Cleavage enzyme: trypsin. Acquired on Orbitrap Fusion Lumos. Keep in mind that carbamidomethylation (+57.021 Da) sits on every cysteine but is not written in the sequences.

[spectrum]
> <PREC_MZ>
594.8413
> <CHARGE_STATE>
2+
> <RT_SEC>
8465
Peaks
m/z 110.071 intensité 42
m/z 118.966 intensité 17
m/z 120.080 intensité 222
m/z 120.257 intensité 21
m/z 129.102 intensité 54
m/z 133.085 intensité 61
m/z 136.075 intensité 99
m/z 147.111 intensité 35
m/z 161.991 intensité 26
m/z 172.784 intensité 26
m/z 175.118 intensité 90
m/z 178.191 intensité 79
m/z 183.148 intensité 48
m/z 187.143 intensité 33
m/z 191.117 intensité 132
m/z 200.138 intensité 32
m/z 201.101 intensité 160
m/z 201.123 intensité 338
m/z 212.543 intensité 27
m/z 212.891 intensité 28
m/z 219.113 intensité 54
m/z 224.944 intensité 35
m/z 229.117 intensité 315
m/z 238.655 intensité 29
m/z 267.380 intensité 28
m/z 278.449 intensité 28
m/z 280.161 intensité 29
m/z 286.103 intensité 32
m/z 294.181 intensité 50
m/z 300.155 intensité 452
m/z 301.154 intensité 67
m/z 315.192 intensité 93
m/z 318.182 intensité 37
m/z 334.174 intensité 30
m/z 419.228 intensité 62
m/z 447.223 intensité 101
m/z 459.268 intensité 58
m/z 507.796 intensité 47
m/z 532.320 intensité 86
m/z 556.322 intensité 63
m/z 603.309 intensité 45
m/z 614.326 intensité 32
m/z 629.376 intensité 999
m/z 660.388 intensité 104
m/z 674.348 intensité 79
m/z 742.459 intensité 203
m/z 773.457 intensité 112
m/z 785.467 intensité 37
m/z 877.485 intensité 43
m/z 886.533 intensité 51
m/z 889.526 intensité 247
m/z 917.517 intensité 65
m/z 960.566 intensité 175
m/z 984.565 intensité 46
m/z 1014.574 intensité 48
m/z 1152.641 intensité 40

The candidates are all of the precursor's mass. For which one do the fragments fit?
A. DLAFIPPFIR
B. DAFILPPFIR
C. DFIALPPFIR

The peptide is DLAFIPPFIR (A).

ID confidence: 99%
Marked peaks: y1 at 175.118, y4 at 532.320, y5 at 629.376, y5++ at 315.192, y6 at 742.459, y7 at 889.526, y8 at 960.566, b2 at 229.117, b3 at 300.155, b4 at 447.223, a2 at 201.123, a4 at 419.228, int(AF-CO) at 191.117, int(AF) at 219.113, Imm-F at 120.080